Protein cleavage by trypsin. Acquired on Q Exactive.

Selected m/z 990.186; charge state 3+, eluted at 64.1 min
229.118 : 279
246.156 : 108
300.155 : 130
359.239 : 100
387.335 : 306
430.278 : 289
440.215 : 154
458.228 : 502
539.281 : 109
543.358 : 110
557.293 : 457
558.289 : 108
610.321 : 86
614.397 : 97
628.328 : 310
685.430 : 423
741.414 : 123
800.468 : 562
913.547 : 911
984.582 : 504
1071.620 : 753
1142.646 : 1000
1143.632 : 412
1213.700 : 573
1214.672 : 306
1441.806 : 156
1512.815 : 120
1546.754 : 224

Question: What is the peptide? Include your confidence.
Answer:
* DLTGAVALDDATAELADLAASALDAALAIAR | 0.99

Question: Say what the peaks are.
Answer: b2 (229.12); y2 (246.16); internal ALD (300.16); y3 (359.24); y4 (430.28); b5-H2O (440.22); b5 (458.23); b6-H2O (539.28); y5 (543.36); b6 (557.29); b7-H2O (610.32); y6 (614.40); b7 (628.33); y7 (685.43); b8 (741.41); y8 (800.47); y9 (913.55); y10 (984.58); y11 (1071.62); y12 (1142.65); y13 (1213.70); y15 (1441.81); y16 (1512.82)

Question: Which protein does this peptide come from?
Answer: Bifunctional glutamine synthetase adenylyltransferase/adenylyl-removing enzyme (glnE, Q0RFE1), residues 222 to 252.